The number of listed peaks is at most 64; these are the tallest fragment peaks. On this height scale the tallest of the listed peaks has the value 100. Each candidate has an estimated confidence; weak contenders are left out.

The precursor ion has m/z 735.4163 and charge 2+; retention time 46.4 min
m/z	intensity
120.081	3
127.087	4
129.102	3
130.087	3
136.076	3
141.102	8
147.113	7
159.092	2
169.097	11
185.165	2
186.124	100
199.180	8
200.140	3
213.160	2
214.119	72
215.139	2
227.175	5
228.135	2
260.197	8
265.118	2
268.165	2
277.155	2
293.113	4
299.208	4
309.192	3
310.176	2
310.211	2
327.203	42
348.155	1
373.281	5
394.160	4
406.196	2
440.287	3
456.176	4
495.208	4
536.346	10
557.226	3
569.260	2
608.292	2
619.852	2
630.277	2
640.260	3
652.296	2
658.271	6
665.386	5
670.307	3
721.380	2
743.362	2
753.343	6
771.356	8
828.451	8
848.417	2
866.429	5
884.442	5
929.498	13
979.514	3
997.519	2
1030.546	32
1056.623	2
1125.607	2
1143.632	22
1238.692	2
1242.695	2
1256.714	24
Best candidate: NVLLTTYEYIIK
Estimated probability: 0.99
Monoisotopic mass: 1468.8177 Da
Mass error: +0.2 ppm
Matched intensity: 81%
Backbone bonds with an ion: 10 of 11
Neutral mass: 1468.818 Da
Annotated peaks:
m/z 186.12: a2
m/z 214.12: b2
m/z 327.20: b3
m/z 1030.55: y8
m/z 1256.71: y10
m/z 1143.63: y9
m/z 929.50: y7
m/z 536.35: y4
m/z 828.45: y6
m/z 199.18: internal LL-CO
m/z 260.20: y2
m/z 147.11: y1
m/z 373.28: y3
m/z 227.18: internal LL
m/z 665.39: y5
m/z 293.11: internal YE
m/z 299.21: a3
m/z 456.18: internal YEY
m/z 495.21: internal TTYE
m/z 394.16: internal TYE
m/z 136.08: Imm-Y
m/z 440.29: b4
m/z 129.10: y1-H2O
m/z 309.19: b3-H2O
m/z 557.23: internal TYEY
m/z 130.09: y1-NH3
m/z 213.16: internal VL
m/z 569.26: internal YEYI
m/z 310.18: b3-NH3
m/z 619.85: y10-H2O^2+
m/z 277.16: internal YI
m/z 185.17: internal VL-CO
m/z 1238.69: y10-H2O
m/z 265.12: internal TY
m/z 406.20: internal EYI
m/z 215.14: internal LT

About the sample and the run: The origin of the sample is Homo sapiens. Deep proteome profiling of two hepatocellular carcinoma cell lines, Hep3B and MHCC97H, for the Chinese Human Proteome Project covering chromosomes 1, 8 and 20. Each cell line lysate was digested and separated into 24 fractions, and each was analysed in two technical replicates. Experimental condition: run type: fraction series; strain: Hep3B; material: cells; health: hepatocellular carcinoma; method: Q Exactive, data-dependent LC-MS/MS; fraction: fraction 15. Dissociation method: HCD.